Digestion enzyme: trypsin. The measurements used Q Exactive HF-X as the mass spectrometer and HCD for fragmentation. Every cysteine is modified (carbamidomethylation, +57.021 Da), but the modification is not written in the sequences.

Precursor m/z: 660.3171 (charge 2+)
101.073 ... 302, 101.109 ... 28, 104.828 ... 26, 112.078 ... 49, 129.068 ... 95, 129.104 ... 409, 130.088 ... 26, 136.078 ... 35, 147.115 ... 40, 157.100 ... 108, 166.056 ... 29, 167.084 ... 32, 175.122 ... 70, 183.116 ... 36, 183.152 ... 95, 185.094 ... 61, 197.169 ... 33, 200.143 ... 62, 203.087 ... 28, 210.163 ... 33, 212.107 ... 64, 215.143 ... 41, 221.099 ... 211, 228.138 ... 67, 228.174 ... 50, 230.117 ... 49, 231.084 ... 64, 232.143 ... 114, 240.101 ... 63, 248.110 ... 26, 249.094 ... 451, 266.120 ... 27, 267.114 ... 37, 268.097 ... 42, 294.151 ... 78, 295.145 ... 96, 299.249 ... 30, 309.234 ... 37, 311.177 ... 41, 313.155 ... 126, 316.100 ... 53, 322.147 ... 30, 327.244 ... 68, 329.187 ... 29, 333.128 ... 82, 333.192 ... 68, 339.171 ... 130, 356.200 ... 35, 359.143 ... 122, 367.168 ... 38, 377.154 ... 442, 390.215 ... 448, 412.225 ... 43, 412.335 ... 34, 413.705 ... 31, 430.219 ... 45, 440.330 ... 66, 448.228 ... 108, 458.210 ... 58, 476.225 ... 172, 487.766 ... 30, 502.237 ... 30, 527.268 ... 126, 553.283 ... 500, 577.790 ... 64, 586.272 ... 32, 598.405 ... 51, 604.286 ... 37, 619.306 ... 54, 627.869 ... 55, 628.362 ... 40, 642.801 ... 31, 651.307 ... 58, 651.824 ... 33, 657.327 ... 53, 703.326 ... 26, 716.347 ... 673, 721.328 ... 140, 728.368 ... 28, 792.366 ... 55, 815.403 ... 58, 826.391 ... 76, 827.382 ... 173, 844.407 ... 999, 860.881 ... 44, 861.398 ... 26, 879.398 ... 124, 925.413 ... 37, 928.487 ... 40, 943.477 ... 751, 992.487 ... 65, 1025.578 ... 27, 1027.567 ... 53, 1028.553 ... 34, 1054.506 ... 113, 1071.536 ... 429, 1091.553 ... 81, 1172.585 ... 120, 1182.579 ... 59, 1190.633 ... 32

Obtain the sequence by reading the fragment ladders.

Neutral mass 1318.620 Da (precursor m/z 660.3171, 2+).

y ions read from the C-terminal end; the starting point is water plus a proton (19.018):
y1 175.122: +156.104 = R
y2 232.143: +57.021 = G
y3 333.192: +101.049 = T
y4 390.215: +57.023 = G
y5 553.283: +163.068 = Y
y6 716.347: +163.064 = Y
y7 844.407: +128.060 = Q
y8 943.477: +99.070 = V
y9 1071.536: +128.059 = Q
y10 1172.585: +101.049 = T
From the last y ion to the intact peptide (MH+): 147.04 = M(+15.99)

b-ion ladder, read starting at the N-terminus, from a single proton (1.007):
b2 249.094: +248.087 = a gap, perhaps M(+15.99) + T
b3 377.154: +128.060 = Q
b4 476.225: +99.071 = V
b5 604.286: +128.061 = Q

The matching sequence is M(ox)TQVQYYGTGR, which has a calculated mass of 1318.598 Da.

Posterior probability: 99%
Assigned peaks: 101.073 -> imm Q, 136.078 -> imm Y, 175.122 -> y1, 185.094 -> b2-CH4SO, 200.143 -> int QV-CO, 212.107 -> int TQ-H2O, 221.099 -> a2, 228.138 -> int QV, 230.117 -> int TQ, 231.084 -> b2-H2O, 232.143 -> y2, 249.094 -> b2, 311.177 -> int TQV-H2O, 313.155 -> b3-CH4SO, 322.147 -> int YGT, 329.187 -> int TQV, 333.192 -> y3, 356.200 -> int QVQ, 359.143 -> b3-H2O, 377.154 -> b3, 390.215 -> y4, 412.225 -> b4-CH4SO, 413.705 -> y7-H2O^2, 448.228 -> a4, 458.210 -> b4-H2O, 476.225 -> b4, 527.268 -> y9-H2O^2, 553.283 -> y5, 577.790 -> y10-H2O^2, 586.272 -> b5-H2O, 604.286 -> b5, 651.307 -> precursor-H2O^2, 716.347 -> y6, 826.391 -> y7-H2O, 827.382 -> y7-NH3, 844.407 -> y7, 943.477 -> y8, 1054.506 -> y9-NH3, 1071.536 -> y9, 1172.585 -> y10
Probably co-isolated: KVVISAPASGDM(ox)K [z=2] - 147.115 -> y1, 228.174 -> b2, 294.151 -> y2, 327.244 -> b3, 440.330 -> b4, 598.405 -> b6, 721.328 -> y7, 792.366 -> y8, 879.398 -> y9, 992.487 -> y10, 1025.578 -> b11, 1091.553 -> y11, 1190.633 -> y12